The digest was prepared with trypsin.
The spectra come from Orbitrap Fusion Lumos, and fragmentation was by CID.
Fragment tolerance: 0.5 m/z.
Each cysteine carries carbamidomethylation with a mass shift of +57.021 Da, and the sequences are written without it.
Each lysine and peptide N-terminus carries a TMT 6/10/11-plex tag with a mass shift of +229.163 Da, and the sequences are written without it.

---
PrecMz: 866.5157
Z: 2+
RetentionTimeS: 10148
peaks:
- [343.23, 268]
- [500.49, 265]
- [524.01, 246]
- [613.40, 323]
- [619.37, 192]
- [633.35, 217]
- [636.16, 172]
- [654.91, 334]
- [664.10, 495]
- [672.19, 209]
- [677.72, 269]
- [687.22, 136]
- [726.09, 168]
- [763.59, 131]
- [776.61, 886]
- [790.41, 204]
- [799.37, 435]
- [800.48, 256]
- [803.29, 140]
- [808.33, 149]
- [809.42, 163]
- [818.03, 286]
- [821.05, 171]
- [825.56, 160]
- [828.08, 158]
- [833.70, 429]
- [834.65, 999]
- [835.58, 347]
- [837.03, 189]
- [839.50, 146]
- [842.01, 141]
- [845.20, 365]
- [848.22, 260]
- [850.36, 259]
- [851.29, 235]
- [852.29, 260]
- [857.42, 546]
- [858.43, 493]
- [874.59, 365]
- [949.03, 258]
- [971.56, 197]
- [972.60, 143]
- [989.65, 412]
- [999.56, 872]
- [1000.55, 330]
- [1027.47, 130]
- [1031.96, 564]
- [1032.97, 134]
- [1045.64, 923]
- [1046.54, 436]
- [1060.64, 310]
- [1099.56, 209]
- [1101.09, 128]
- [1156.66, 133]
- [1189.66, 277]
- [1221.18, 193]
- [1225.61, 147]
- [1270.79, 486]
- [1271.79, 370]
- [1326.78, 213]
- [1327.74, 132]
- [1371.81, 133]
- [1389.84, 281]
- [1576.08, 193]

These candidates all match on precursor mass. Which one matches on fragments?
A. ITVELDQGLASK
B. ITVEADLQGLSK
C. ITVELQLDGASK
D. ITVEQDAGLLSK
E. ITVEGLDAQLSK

Result: B, ITVEADLQGLSK.

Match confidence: 99%
Assignments: [(343.23, "b1"), (633.35, "y4"), (857.42, "parent-H2O(2+)"), (874.59, "y6"), (971.56, "b7"), (989.65, "y7"), (1060.64, "y8"), (1099.56, "b8"), (1156.66, "b9"), (1189.66, "y9"), (1371.81, "y11-H2O"), (1389.84, "y11")]